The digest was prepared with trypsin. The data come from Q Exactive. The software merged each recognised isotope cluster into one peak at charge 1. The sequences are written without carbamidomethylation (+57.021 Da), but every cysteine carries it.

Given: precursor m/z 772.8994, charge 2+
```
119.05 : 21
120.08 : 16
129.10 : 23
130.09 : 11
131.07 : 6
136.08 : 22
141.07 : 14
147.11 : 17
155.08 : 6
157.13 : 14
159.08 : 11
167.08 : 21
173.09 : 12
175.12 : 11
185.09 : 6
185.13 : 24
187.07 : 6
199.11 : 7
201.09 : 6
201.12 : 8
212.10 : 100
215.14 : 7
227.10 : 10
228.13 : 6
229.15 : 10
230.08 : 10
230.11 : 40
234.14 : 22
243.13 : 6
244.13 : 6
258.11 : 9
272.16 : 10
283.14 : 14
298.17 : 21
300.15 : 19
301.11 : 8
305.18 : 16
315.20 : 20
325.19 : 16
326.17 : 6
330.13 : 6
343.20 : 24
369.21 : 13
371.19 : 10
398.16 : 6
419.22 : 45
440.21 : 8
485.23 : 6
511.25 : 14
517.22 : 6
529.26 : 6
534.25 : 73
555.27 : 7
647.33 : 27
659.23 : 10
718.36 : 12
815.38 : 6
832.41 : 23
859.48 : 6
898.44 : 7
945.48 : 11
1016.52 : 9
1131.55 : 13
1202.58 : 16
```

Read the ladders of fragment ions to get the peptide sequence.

Converting the precursor at m/z 772.8994 (2+) to neutral mass gives 1543.784 Da.

y series, read from the C-terminus, starting from water plus a proton (19.018):
y1 147.11: +128.09 = K
y2 234.14: +87.03 = S
y3 305.18: +71.04 = A
y4 419.22: +114.04 = N
y5 534.25: +115.03 = maybe D
y6 647.33: +113.08 = L/I
y7 718.36: +71.03 = A
y8 832.41: +114.05 = N
y9 945.48: +113.07 = L/I
y10 1016.52: +71.04 = A
y11 1131.55: +115.03 = D
y12 1202.58: +71.03 = A
From the last y ion to the whole peptide (MH+): 342.21 = residues not identified by this step

b ladder from the N-terminus, baseline proton = 1.007:
b2 159.08: +158.07 = possibly A + S, or G + T (order not shown)
b3 230.11: +71.03 = A
b4 343.20: +113.09 = L/I
b? 529.26: +186.06 = possibly W, or A + D, or E + G (order not shown)
b? 898.44: +369.18 = residues not identified by this step

The steps fix [gap 158.07]ALADALNAL[gap 115.03]NASK, where a mass stands for residues that they leave open. Leu and Ile weigh the same, so both are written L.

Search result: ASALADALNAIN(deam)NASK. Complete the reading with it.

AS accounts for the 158.07 gap (calc. 158.069).
N(deam) accounts for the 115.03 gap (calc. 115.027).
The whole peptide comes to 1543.784 Da, against 1543.784 measured.

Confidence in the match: 0.85
Next best: ASALADALNAINN(deam)ASK (0.15)
Peak identities for the first candidate:
- 129.10: y1-H2O
- 130.09: y1-NH3
- 141.07: b2-H2O
- 147.11: y1
- 157.13: internal AL-CO
- 159.08: b2
- 185.13: internal AL
- 187.07: internal AD
- 212.10: b3-H2O
- 228.13: internal LN
- 230.08: internal N(deam)N
- 230.11: b3
- 234.14: y2
- 258.11: internal ADA
- 272.16: internal SAL
- 300.15: internal LAD
- 305.18: y3
- 315.20: a4
- 325.19: b4-H2O
- 343.20: b4
- 371.19: internal ALAD
- 419.22: y4
- 511.25: b6-H2O
- 517.22: y5-NH3
- 529.26: b6
- 534.25: y5
- 647.33: y6
- 718.36: y7
- 815.38: y8-NH3
- 832.41: y8
- 898.44: b10
- 945.48: y9
- 1016.52: y10
- 1131.55: y11
- 1202.58: y12